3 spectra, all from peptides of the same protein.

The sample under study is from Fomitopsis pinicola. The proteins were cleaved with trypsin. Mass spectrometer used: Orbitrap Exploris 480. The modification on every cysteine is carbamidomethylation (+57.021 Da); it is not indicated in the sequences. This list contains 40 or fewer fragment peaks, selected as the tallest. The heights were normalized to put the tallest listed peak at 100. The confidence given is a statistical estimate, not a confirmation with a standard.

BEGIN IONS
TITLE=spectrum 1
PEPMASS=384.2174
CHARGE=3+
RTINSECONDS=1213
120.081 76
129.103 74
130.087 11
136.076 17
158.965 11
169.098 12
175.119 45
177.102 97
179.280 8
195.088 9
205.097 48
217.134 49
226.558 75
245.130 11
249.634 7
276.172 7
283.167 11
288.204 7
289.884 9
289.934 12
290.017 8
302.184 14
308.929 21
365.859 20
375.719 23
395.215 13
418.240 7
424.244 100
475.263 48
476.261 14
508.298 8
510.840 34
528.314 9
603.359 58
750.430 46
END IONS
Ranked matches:
1) GFVPFKGKDR: confident, 99%
Peak labels:
120.081: F immonium
175.119: y1+
177.102: a2+
205.097: b2+
217.134: internal PF-CO
245.130: internal PF
276.172: a3+
283.167: y7+++
302.184: y5++
375.719: y6++
418.240: y3+
424.244: y7++
475.263: y4+
603.359: y5+
750.430: y6+

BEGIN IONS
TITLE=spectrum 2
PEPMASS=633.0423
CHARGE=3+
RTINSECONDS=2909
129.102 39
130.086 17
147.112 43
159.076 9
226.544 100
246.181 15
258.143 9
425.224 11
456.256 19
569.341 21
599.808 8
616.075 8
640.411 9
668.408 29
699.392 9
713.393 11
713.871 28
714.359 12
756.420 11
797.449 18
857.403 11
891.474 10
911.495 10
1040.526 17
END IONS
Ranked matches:
1) RAIDLVENEKGTVIIVK: confident, 99%
Peak labels:
129.102: y1-H2O+
130.086: y1-NH3+
147.112: y1+
159.076: internal GT
246.181: y2+
258.143: internal EK
456.256: b4+
569.341: b5+
640.411: a6+
668.408: b6+
713.393: b13++
797.449: b7+
911.495: b8+
1040.526: b9+

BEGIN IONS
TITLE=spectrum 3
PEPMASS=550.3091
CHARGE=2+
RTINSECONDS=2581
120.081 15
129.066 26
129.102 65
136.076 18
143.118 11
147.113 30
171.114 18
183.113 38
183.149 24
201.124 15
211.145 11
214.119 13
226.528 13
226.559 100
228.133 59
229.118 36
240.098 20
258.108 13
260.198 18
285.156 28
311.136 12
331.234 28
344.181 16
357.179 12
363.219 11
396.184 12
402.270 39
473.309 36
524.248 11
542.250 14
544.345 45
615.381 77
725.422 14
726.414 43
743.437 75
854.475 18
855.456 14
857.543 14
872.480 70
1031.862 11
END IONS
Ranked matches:
1) GAVEQAAAAALK: confident, 99%
Peak labels:
129.066: b2+
129.102: y1-H2O+
143.118: internal AV-CO
147.113: y1+
171.114: internal AV
201.124: internal VE-CO
214.119: internal AAA
228.133: b3+
229.118: internal VE
240.098: internal EQ-H2O
258.108: internal EQ
260.198: y2+
285.156: internal AAAA
331.234: y3+
357.179: b4+
402.270: y4+
473.309: y5+
544.345: y6+
615.381: y7+
726.414: y8-NH3+
743.437: y8+
854.475: y9-H2O+
855.456: y9-NH3+
872.480: y9+

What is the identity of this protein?
Dihydroxyacetone kinase (FOMPIDRAFT_1023465, S8FHL0, Fomitopsis schrenkii).

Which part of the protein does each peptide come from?
RAIDLVENEKGTVIIVK (91-107), GFVPFKGKDR (260-269), GAVEQAAAAALK (542-553).

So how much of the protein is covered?
39 of 596 residues, which is 7%.